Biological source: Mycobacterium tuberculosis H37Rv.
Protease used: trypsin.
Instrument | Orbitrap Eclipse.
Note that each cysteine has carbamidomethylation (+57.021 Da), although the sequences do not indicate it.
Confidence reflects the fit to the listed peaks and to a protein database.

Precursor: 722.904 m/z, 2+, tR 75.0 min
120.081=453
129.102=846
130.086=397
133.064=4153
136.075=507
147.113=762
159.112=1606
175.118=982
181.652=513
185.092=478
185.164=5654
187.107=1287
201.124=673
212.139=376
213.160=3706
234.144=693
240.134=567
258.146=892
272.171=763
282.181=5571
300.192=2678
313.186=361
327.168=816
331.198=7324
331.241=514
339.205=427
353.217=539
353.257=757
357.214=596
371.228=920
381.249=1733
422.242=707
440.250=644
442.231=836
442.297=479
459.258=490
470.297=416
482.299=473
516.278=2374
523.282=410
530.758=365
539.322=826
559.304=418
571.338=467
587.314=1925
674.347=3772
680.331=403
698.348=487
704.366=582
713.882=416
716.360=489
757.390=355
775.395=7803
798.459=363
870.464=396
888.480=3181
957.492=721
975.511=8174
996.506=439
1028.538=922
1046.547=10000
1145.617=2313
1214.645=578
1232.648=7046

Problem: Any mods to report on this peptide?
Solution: No, none to report.

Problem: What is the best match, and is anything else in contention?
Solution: VLSVASLTSAGQPSK (very strong, 99%)

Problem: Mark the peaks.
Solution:
129.102  y1-H2O
130.086  y1-NH3
147.113  y1
159.112  int(SV-CO)
185.092  int(PS)
185.164  a2
187.107  int(SV)
201.124  int(LS)
213.160  b2
234.144  y2
240.134  int(SVA-H2O)
258.146  int(SVA)
282.181  b3-H2O
300.192  b3
313.186  y3-H2O
331.198  y3
371.228  int(LSVA)
381.249  b4-H2O
442.231  y4-NH3
459.258  y4
470.297  b5
516.278  y5
539.322  b6-H2O
587.314  y6
674.347  y7
757.390  y8-H2O
775.395  y8
870.464  y9-H2O
888.480  y9
957.492  y10-H2O
975.511  y10
1028.538  y11-H2O
1046.547  y11
1145.617  y12
1214.645  y13-H2O
1232.648  y13

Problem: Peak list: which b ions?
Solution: b2, b3 and b5.

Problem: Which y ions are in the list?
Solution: y1, y2, y3, y4, y5, y6, y7, y8, y9, y10, y11, y12 and y13.

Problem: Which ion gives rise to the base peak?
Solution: You are looking at y11 at m/z 1046.547, which corresponds to the last 11 residues (ASLTSAGQPSK), charge 1+.

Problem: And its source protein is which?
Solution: Mycosin-3 (mycP3, O53695), residues 282 to 296.